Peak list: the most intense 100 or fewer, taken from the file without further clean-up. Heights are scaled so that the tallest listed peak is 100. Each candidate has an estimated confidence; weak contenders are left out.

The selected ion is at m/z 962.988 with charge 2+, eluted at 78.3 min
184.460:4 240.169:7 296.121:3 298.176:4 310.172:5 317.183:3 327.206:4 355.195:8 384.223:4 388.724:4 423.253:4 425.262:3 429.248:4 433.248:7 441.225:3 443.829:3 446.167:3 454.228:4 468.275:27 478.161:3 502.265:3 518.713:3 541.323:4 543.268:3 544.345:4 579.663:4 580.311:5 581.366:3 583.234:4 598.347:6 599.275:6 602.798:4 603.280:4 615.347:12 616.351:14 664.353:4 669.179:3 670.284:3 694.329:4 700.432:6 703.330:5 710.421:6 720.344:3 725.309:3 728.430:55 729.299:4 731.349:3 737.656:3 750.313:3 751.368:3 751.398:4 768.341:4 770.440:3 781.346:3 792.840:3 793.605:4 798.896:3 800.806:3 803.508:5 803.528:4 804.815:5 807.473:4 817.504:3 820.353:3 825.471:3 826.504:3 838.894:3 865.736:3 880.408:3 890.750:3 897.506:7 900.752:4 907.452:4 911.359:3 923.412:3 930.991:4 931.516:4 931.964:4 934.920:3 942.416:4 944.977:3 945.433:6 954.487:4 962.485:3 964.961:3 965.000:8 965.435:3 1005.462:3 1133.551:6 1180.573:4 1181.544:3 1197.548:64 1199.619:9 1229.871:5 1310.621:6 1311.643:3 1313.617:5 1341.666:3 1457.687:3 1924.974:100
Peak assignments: 355.195 is b4 | 468.275 is b5 | 599.275 is y11++ | 615.347 is b6 | 700.432 is a7 | 703.330 is y7-CH4SO | 710.421 is b7-H2O | 720.344 is y13-H2O++ | 728.430 is b7 | 750.313 is y7-NH3 | 807.473 is b8-H2O | 825.471 is b8 | 880.408 is y8 | 930.991 is parent-CH4SO++ | 954.487 is parent-NH3++ | 1133.551 is y11-CH4SO | 1197.548 is y11 | 1310.621 is y12 | 1457.687 is y13
ID: SPGIIFIPGYISNM[Oxidation]NGTK (0.90)
Modified residues: oxidation on M14
Chemical formula: C87H137N21O26S
Calculated monoisotopic mass: 1923.9764 Da
Explained intensity: 35%
Cleavages seen: 6 of 17

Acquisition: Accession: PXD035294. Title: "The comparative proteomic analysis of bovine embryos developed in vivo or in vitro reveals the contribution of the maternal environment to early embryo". Sample source (organism): Bos taurus. Sample details: material: pool of 4 embryos; time: 8-12 cell stage. Proteins were cut into peptides with trypsin. What were the spectra measured on? timsTOF.